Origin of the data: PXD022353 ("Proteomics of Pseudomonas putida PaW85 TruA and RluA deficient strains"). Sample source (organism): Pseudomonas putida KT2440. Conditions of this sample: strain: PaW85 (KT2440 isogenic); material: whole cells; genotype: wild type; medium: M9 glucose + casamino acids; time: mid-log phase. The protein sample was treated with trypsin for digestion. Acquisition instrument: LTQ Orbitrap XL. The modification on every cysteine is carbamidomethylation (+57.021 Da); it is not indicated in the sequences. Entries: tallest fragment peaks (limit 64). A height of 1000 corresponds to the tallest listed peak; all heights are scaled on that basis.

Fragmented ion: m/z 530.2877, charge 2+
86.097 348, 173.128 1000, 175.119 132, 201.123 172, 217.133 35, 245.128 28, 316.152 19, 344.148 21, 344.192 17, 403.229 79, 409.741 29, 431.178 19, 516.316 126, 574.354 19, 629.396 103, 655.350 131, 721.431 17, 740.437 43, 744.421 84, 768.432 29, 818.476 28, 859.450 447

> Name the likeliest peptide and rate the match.
SIDDLILDR
Est. probability: 0.99

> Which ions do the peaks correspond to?
y(1) = 175.119, y(3) = 403.229, y(4) = 516.316, y(5) = 629.396, y(6) = 744.421, y(7) = 859.450, b(2) = 201.123, b(3) = 316.152, b(4) = 431.178, a(2) = 173.128, imm L/I = 86.097
Another precursor seems to contribute: ARLDAAGIPFVINTK/3 at m/z 529.31, with y(5) = 574.354, b(7) = 655.350, b(8) = 768.432, y(7) = 818.476